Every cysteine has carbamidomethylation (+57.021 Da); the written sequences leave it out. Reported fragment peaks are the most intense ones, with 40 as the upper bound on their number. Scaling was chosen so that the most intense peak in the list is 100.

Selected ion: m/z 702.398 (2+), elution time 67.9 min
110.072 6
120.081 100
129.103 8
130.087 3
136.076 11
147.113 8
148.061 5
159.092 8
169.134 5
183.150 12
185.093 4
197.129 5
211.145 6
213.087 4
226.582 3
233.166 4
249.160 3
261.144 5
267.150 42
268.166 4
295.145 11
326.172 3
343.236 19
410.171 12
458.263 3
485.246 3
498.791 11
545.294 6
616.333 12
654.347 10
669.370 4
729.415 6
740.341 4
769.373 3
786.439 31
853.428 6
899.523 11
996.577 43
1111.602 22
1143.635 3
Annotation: none made
First choice: none found
Measured neutral mass: 1402.781 Da

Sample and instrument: Sampled organism(s): Arabidopsis thaliana. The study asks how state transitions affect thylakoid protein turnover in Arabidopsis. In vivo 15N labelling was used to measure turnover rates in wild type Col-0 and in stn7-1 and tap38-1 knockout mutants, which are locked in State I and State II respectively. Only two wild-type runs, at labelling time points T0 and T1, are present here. Sample details: strain: Col-0; genotype: wild type; treatment: 15N metabolic labelling. The proteins underwent trypsin digestion. Setup: Orbitrap Exploris 240, HCD.